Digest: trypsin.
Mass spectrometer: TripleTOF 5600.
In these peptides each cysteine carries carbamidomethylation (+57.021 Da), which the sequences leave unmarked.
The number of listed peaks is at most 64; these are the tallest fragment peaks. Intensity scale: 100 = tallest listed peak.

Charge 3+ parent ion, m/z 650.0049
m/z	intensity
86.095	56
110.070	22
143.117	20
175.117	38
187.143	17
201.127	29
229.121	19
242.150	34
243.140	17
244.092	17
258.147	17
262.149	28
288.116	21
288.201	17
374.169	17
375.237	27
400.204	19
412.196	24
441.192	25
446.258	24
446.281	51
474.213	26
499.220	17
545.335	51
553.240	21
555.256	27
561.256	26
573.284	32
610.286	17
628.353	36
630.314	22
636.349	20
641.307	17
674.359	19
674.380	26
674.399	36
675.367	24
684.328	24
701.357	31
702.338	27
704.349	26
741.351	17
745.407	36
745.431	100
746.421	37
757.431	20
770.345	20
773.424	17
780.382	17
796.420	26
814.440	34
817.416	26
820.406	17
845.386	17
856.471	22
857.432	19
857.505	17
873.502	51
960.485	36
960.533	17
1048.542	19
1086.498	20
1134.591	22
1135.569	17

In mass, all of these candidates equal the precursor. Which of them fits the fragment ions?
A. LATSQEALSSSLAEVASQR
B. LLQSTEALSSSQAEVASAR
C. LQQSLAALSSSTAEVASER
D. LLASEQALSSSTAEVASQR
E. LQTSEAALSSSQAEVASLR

Pick E, LQTSEAALSSSQAEVASLR. The b and y ions that match come to 5 for A, 2 for B, 2 for C, 1 for D and 11 for E.

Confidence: high, 99%
Marked peaks: 745.431 y7+ | 86.095 immonium L/I | 545.335 y5+ | 446.281 y4+ | 175.117 y1+ | 242.150 b2+ | 814.440 b8+ | 701.357 b7+ | 375.237 y3+ | 674.380 y6+ | 796.420 b8-H2O+ | 684.328 b7-NH3+ | 856.471 y8-NH3+ | 630.314 b6+ | 1134.591 y11+ | 960.533 y9+ | 288.201 y2+ | 374.169 internal SSQA | 258.147 internal VAS